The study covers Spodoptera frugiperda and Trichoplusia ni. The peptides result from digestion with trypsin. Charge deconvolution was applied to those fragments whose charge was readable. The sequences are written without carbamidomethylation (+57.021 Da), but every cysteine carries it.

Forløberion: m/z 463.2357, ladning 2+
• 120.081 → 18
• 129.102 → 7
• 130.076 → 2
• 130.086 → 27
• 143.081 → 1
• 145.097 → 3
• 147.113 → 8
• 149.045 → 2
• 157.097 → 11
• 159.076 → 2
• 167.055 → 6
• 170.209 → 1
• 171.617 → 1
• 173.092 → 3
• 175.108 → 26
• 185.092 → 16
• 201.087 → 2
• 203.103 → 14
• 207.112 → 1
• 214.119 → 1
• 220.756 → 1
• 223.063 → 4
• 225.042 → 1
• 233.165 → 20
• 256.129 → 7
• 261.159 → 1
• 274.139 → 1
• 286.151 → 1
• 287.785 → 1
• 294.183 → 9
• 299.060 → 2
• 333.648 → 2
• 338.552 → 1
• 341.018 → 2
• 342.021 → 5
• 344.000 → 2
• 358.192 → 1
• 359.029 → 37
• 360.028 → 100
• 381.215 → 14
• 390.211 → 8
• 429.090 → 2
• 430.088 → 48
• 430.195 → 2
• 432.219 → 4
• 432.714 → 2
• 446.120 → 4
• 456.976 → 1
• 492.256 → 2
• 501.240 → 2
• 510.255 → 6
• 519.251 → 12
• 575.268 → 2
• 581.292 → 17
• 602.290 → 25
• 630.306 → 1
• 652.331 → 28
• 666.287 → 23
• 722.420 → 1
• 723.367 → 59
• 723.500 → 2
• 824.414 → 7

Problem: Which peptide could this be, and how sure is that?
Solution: TTAAAESFK
Match confidence: confident

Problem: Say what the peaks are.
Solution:
- 120.08: imm F
- 129.10: y1-H2O
- 130.09: y1-NH3
- 143.08: internal-AA
- 145.10: internal-TA-CO
- 147.11: y1
- 173.09: internal-TA
- 175.11: a2
- 185.09: b2-H2O
- 201.09: internal-AE
- 203.10: b2
- 214.12: internal-AAA
- 256.13: b3-H2O
- 274.14: b3
- 294.18: y2
- 381.22: y3
- 510.26: y4
- 581.29: y5
- 652.33: y6
- 723.37: y7
- 824.41: y8